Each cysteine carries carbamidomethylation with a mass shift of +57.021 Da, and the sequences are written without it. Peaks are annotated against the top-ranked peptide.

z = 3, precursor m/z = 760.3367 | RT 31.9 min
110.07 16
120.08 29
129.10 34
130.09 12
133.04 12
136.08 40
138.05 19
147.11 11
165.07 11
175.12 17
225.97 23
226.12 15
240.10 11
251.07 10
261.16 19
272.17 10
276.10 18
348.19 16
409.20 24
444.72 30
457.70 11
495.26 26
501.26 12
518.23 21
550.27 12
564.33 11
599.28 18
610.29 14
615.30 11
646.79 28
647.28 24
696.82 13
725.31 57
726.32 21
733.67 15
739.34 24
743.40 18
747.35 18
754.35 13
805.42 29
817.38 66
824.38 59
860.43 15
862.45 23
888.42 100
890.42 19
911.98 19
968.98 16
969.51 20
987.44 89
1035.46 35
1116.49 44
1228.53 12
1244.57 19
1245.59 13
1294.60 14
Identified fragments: 888.42 -> b_8; 987.44 -> y_8; 817.38 -> b_7; 824.38 -> y_7; 725.31 -> y_6; 1116.49 -> y_9; 136.08 -> immonium Y; 1035.46 -> b_9; 129.10 -> y_1-H2O; 444.72 -> b_8++; 120.08 -> immonium F; 646.79 -> b_11++; 495.26 -> y_4; 409.20 -> b_7++; 518.23 -> b_9++; 261.16 -> y_2; 276.10 -> int(M(ox)Q); 599.28 -> b_5; 348.19 -> y_3; 860.43 -> a_8; 610.29 -> y_5; 130.09 -> y_1-NH3; 147.11 -> y_1
ID: SRPEEFAAM(ox)QEYVDDFSNK
Estimated probability: 99%
Other candidates: n/a
Elemental formula: C98H143N25O36S
Calculated mass: 2277.9848 Da
Error: +1.5 ppm
Neutral mass: 2277.988 Da
Stretches of unproven order: S1-E5, F6-A7

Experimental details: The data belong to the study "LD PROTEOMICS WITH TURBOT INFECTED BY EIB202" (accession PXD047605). The sample originates from Scophthalmus maximus. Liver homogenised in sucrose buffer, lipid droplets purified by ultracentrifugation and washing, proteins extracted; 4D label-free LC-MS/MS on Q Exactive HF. Conditions of this sample: material: liver lipid droplets; time: 48 hours post-injection; treatment: PBS injection (control). Proteins were proteolysed with trypsin. Fragmentation was carried out by HCD, with Q Exactive HF as the instrument.